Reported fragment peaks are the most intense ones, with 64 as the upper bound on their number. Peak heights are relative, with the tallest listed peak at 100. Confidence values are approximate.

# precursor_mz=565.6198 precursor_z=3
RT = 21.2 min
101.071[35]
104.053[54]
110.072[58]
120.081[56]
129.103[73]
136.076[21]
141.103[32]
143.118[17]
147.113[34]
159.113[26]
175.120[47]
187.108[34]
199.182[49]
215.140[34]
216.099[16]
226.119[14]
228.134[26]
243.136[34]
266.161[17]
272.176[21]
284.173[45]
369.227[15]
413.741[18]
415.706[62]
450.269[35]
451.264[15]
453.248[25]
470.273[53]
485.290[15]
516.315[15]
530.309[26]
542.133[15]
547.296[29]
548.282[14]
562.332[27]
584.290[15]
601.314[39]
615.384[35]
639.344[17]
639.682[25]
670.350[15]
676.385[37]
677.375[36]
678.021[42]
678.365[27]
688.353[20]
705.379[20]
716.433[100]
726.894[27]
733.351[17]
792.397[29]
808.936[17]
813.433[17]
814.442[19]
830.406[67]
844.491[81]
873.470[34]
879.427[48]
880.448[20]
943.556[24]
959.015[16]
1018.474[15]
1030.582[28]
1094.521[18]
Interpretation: KNNLMSQSDFFVHK [99%]
PTMs: none
Formula: C75H115N21O22S
Mass error: +7.6 ppm
Cleavages seen: 9 of 13
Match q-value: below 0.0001
From protein: Na+/solute symporter (DEACI_0804, A0A8S0Y034)
Residues: 100-113
Taxon: Acididesulfobacillus acetoxydans
Measured neutral mass: 1693.838 Da
Order taken from the database: K1-L4, F11-V12
Assigned peaks: y1 at 147.113, y2 at 284.173, y4 at 530.309, y5 at 677.375, y6 at 792.397, y7 at 879.427, y9 at 1094.521, b4 at 470.273, b5 at 601.314, b6 at 688.353, b9 at 1018.474, y1-H2O at 129.103, y2-H2O at 266.161, b2-NH3 at 226.119, b4-NH3 at 453.248, b5-NH3 at 584.290, Q immonium at 101.071, M immonium at 104.053, H immonium at 110.072, F immonium at 120.081

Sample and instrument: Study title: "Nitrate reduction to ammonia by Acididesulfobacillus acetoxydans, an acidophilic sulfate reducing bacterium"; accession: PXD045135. This sample is of Acididesulfobacillus acetoxydans origin. Recorded for this sample: strain: DSM 29876; material: cells; medium: anoxic basal medium with glycerol and yeast extract; time: mid-exponential phase; treatment: nitrate as electron acceptor (20 mM nitrate). Digestion enzyme: trypsin. Spectra were acquired by HCD fragmentation; the instrument was Orbitrap Exploris 480.